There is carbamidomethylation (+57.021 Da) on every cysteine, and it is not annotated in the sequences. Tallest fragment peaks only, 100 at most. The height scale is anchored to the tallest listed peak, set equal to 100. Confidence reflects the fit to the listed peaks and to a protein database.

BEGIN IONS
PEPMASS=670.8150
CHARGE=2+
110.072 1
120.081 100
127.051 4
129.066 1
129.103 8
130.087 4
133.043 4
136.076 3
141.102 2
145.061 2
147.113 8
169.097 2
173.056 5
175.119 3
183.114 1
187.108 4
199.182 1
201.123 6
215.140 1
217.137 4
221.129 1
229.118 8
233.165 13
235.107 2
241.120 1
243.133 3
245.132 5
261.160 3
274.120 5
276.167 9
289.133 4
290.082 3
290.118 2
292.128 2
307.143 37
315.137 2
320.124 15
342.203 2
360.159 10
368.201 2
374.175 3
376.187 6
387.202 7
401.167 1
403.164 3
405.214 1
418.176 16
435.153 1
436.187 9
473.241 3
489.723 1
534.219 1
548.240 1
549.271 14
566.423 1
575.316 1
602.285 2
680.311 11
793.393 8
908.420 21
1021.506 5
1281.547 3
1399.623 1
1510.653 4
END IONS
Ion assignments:
mz,ion
120.081,imm. F
129.103,y1-H2O
130.087,y1-NH3
133.043,imm. C(cam)
145.061,a2
147.113,y1
173.056,b2
201.123,internal LD-CO
215.140,internal LE-CO
217.137,internal LM-CO
229.118,internal LD
233.165,internal FL-CO
243.133,internal LE
245.132,internal LM
261.160,internal FL
289.133,y2-H2O
290.082,internal EC
290.118,y2-NH3
292.128,a3
307.143,y2
320.124,b3
342.203,internal LDL
360.159,internal DLM
374.175,internal MLE
376.187,internal DFL
403.164,internal LEC
418.176,y3-H2O
436.187,y3
473.241,internal LDLM
548.240,b5
549.271,y4
680.311,y5
793.393,y6
908.420,y7
1021.506,y8
Best hit: GDFLDLMLECK
P(correct): 0.60
Next best: GDFIDLMLECK 0.40

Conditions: Species in the dataset: Spodoptera frugiperda and Trichoplusia ni. The sample: strain: Sf21; material: cells; extract: tryptic peptides, high pH reversed-phase prefractionated; method: MaxQuant Andromeda peak list, HCD FTMS. The protease used was trypsin. Multiply charged fragments may be listed at their singly charged m/z, since the data were charge-deconvoluted.